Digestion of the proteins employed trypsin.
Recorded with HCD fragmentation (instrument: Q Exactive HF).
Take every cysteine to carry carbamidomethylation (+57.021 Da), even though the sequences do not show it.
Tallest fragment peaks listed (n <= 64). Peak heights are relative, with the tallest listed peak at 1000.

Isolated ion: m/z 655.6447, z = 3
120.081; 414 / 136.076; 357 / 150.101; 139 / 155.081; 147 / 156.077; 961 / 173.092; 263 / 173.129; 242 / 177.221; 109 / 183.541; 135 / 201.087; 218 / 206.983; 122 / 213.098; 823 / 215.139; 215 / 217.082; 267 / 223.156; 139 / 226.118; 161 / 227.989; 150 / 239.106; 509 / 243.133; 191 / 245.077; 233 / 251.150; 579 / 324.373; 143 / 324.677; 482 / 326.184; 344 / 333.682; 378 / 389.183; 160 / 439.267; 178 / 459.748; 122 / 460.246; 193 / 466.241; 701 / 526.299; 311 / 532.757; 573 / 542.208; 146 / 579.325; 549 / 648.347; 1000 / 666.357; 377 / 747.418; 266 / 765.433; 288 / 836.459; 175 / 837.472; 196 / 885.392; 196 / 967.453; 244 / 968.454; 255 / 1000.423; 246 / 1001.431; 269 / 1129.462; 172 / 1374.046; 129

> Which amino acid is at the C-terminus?
Histidine, H.

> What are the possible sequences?
HISQISVAEDDDESLLGH (99%)

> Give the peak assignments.
648.347  b6-H2O
156.077  y1
213.098  y2
466.241  b4
251.150  b2
579.325  b5
324.677  b6-H2O^2
333.682  b6^2
666.357  b6
326.184  y3
526.299  y5
1001.431  y9+i
217.082  int(ES)
747.418  b7-H2O
173.092  int(AE-CO)
1000.423  y9
245.077  int(ED)
201.087  int(AE)
885.392  y8
439.267  y4
836.459  b8
1129.462  y10
223.156  a2

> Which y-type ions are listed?
y1, y2, y3, y4, y5, y8, y9 and y10.

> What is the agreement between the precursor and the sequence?
The m/z should be 655.6447 in theory, so the error is 0.0 ppm.